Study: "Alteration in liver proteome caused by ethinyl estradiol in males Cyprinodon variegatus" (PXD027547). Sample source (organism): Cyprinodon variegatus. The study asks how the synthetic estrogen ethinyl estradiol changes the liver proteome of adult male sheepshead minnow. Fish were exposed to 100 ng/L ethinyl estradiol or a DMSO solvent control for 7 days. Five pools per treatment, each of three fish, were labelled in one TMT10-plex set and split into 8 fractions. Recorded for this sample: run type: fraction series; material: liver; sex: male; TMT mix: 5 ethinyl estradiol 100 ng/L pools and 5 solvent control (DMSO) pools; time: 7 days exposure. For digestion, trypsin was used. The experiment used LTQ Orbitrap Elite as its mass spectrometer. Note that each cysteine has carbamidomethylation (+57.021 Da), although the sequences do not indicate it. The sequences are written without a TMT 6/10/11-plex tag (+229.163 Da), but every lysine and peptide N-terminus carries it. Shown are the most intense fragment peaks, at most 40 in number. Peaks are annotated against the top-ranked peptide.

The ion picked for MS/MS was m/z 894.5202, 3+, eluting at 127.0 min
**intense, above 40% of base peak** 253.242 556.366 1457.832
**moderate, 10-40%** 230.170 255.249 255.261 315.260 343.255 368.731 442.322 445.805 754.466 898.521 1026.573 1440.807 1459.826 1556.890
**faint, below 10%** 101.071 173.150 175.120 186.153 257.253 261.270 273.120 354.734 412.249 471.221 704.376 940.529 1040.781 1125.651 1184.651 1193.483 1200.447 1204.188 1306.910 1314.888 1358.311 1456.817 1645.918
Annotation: 101.07 = Q immonium, 175.12 = y1, 230.17 = tag ion, 273.12 = int SGQ, 315.26 = a1, 343.26 = b1, 442.32 = b2, 471.22 = int PTSGQ, 556.37 = b3, 704.38 = y6, 754.47 = b5, 898.52 = b7, 1026.57 = b8, 1125.65 = b9, 1440.81 = y11-NH3, 1457.83 = y11, 1556.89 = y12
Leading candidate: IVNPTSGQVVPLGEKGEIMVR 0.99
Molecular formula: C113[13C]8H207N29[15N]2O34S | Calculated monoisotopic mass: 2680.5352 Da | Precursor mass error: +1.3 ppm | Share of listed intensity explained: 57% | Cleavages seen: 10 of 20 | Taxon: Cyprinodon variegatus | Precursor neutral mass: 2680.539 Da